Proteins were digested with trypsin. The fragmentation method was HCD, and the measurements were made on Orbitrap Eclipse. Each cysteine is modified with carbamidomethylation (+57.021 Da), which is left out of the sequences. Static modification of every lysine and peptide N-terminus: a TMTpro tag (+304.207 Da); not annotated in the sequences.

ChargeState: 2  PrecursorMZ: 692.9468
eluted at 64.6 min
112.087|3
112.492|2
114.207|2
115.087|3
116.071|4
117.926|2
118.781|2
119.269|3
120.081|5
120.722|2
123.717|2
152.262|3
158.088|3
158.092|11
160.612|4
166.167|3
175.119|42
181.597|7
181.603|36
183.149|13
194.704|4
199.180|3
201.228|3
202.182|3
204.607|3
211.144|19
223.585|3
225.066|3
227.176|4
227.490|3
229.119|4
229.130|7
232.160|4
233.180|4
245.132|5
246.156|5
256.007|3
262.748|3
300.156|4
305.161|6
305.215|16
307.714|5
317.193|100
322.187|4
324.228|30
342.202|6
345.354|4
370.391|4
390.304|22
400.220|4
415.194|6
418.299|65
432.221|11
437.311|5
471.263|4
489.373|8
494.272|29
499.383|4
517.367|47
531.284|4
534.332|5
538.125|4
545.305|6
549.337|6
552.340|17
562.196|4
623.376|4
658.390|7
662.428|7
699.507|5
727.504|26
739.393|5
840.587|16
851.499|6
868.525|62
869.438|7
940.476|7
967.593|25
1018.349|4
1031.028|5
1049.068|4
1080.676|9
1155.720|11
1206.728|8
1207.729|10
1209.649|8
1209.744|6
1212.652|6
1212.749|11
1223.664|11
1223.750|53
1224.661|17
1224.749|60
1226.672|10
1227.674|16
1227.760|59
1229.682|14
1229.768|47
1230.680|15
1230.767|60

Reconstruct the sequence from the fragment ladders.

With a charge of 2+, the precursor at m/z 692.9468 amounts to 1383.879 Da as a neutral molecule.

y ladder, starting at 19.018 for water plus a proton, read from the C-terminus:
y1 175.119: +156.101 = R
y2 246.156: +71.037 = A
y3 317.193: +71.037 = A
y4 432.221: +115.028 = D
y5 545.305: +113.084 = L/I
y6 658.390: +113.085 = L/I
y8 868.525: +210.135 = a gap, perhaps L/I + P
y9 967.593: +99.068 = V
What remains between the final y ion and the whole peptide (MH+)? 417.29 = L/I with the terminal +304.21

b ions in order from the N-terminus, measured from a proton (1.007):
b1 418.299: +417.292 = L/I with the terminal +304.21
b2 517.367: +99.068 = V
b4 727.504: +210.137 = a gap, perhaps L/I + P
b5 840.587: +113.083 = L/I

Reading, N- to C-terminus: LV[210.137]LLDAAR (unresolved stretches are given as masses). Each L may be isoleucine.

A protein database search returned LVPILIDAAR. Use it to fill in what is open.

PI weighs 210.137, for the gap of 210.137.
The whole peptide comes to 1383.877 Da, against 1383.879 measured.

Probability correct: 99%
Peak assignments:
y3 317.193
b1 418.299
y8 868.525
b2 517.367
y1 175.119
int(PIL) 324.228
b4 727.504
y9 967.593
a1 390.304
int(PILID) 552.340
whole tag 305.215
b5 840.587
y4 432.221
y1-NH3 158.092
a2 489.373
y6 658.390
y2-NH3 229.130
y4-NH3 415.194
y8-NH3 851.499
int(LID) 342.202
y5 545.305
a4 699.507
y2 246.156
int(PILI) 437.311
int(IDA) 300.156
int(PILIDA) 623.376
imm. R-NH3 112.087